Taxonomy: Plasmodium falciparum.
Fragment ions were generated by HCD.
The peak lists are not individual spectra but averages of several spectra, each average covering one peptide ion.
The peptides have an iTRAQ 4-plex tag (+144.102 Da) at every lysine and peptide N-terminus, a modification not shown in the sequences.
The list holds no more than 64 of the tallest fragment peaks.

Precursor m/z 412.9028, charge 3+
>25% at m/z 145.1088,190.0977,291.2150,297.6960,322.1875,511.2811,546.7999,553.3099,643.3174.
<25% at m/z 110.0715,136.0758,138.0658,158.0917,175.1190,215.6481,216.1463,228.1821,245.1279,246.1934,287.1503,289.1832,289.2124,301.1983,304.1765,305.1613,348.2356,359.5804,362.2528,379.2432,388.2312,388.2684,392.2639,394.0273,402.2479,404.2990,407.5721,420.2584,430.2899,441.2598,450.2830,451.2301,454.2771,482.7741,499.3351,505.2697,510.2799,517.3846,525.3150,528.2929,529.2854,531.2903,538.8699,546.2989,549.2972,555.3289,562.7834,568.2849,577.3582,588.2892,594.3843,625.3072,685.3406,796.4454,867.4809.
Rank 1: AGPASDFRK [confident]
Theoretical neutral mass: 1235.6866 Da; Explained intensity: 55%; Backbone bonds with an ion: 7 of 8
Peak annotations: 291.2150 (y1); 594.3843 (y3); 297.6960 (y3 2+); 796.4454 (y5); 867.4809 (y6); 482.7741 (y7 2+); 322.1875 (y7 3+); 511.2811 (y8 2+); 216.1463 (b1); 441.2598 (b4); 528.2929 (b5); 643.3174 (b6); 430.2899 (y2-NH3); 215.6481 (y2-NH3 2+); 577.3582 (y3-NH3); 289.1832 (y3-NH3 2+); 510.2799 (b5-H2O); 625.3072 (b6-H2O); 304.1765 (internal-FR); 145.1088 (whole tag)